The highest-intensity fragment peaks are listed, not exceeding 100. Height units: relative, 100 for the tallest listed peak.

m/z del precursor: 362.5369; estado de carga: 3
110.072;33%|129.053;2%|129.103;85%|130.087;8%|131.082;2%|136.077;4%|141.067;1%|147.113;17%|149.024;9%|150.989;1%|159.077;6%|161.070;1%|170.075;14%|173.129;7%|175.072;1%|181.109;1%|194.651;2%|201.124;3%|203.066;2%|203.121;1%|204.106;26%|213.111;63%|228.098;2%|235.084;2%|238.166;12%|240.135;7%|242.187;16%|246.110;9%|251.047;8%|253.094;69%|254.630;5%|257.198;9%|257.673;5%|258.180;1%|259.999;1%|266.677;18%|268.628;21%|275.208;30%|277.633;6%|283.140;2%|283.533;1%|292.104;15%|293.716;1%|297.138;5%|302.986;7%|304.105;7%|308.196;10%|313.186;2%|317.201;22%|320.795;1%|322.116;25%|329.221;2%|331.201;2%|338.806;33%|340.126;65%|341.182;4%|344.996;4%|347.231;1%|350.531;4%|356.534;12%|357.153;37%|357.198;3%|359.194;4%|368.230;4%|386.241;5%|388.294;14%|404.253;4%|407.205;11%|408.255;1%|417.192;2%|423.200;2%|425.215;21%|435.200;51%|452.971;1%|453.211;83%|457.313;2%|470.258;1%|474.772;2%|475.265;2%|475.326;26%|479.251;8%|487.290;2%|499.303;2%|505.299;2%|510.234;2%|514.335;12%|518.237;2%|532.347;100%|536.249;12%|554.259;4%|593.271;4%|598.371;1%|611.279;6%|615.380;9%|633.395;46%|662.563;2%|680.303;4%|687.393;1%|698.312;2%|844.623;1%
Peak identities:
y1	147.11
y2	275.21
y3	388.29
y3 2+	194.65
y4	475.33
y4 2+	238.17
y5	532.35
y5 2+	266.68
y6	633.40
y6 2+	317.20
y9 2+	474.77
b2	253.09
b3	340.13
b4	453.21
b5	554.26
b5 2+	277.63
b6	611.28
b7	698.31
y1-H2O	129.10
y1-NH3	130.09
y2-H2O	257.20
y2-NH3	258.18
y4-H2O	457.31
y5-H2O	514.34
y5-H2O 2+	257.67
y6-H2O	615.38
y6-H2O 2+	308.20
y8-H2O 2+	408.26
b2-H2O	235.08
b3-H2O	322.12
b4-H2O	435.20
b5-H2O	536.25
b5-H2O 2+	268.63
b6-H2O	593.27
b6-H2O 2+	297.14
b7-H2O	680.30
a4	425.22
p-H2O 3+	356.53
int(TG-CO)	131.08
int(TG-H2O)	141.07
int(TG)	159.08
int(SI-CO)	173.13
int(DS-CO)	175.07
int(SI)	201.12
int(DS)	203.07
int(TGS-H2O)	228.10
int(LK)	242.19
int(TGS)	246.11
int(SLK)	329.22
int(SITG)	359.19
int(GSLK)	386.24
imm H	110.07
Hits:
  HDSITGSLKK, probability 0.99
Modified residues: none; Calculated mass: 1084.5877 Da; Error: +1.1 ppm; Explained intensity: 74%; Bond coverage: 9 of 9; Species: Homo sapiens; Precursor neutral mass: 1084.589 Da; Residues whose order the peaks leave open: none

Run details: Sample: Homo sapiens. Proteolysis: trypsin. Precursors were fragmented using HCD.